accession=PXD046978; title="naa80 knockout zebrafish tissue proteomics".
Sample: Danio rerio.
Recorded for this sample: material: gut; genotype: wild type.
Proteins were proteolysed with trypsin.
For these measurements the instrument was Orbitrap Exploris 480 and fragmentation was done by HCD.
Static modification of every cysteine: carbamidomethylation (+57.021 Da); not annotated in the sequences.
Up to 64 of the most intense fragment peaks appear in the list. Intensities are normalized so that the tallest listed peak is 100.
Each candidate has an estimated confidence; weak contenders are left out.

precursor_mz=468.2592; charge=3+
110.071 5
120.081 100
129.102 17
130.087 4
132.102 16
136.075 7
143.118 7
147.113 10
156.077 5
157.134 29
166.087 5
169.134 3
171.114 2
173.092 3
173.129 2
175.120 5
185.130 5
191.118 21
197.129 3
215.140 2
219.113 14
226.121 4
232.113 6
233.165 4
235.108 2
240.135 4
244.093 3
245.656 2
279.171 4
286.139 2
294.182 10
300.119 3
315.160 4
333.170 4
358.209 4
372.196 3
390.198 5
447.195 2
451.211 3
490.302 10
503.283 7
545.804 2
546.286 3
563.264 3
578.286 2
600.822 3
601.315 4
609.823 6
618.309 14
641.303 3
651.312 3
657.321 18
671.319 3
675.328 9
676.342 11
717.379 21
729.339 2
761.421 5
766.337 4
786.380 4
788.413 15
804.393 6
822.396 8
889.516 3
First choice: AIEAEKDGVPVFK [99%]
Formula: C64H103N15O20
Error: +3.8 ppm
Intensity explained: 42%
Bond coverage: 7 of 12
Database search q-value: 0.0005
Fragment annotation:
110.071 5 unknown
120.081 100 imm. F
129.102 17 y(1)-H2O
130.087 4 y(1)-NH3
132.102 16 unknown
136.075 7 unknown
143.118 7 unknown
147.113 10 y(1)
156.077 5 unknown
157.134 29 a(2)
166.087 5 unknown
169.134 3 unknown
171.114 2 unknown
173.092 3 unknown
173.129 2 unknown
175.120 5 unknown
185.130 5 b(2)
191.118 21 unknown
197.129 3 y(3)(2+)
215.140 2 unknown
219.113 14 unknown
226.121 4 unknown
232.113 6 unknown
233.165 4 unknown
235.108 2 unknown
240.135 4 unknown
244.093 3 unknown
245.656 2 y(4)(2+)
279.171 4 unknown
286.139 2 unknown
294.182 10 y(2)
300.119 3 unknown
315.160 4 unknown
333.170 4 unknown
358.209 4 unknown
372.196 3 unknown
390.198 5 unknown
447.195 2 unknown
451.211 3 unknown
490.302 10 y(4)
503.283 7 unknown
545.804 2 unknown
546.286 3 b(11)-H2O(2+)
563.264 3 unknown
578.286 2 unknown
600.822 3 y(11)-H2O(2+)
601.315 4 y(11)-NH3(2+)
609.823 6 y(11)(2+)
618.309 14 unknown
641.303 3 unknown
651.312 3 unknown
657.321 18 unknown
671.319 3 unknown
675.328 9 unknown
676.342 11 unknown
717.379 21 unknown
729.339 2 unknown
761.421 5 y(7)
766.337 4 unknown
786.380 4 unknown
788.413 15 unknown
804.393 6 unknown
822.396 8 unknown
889.516 3 y(8)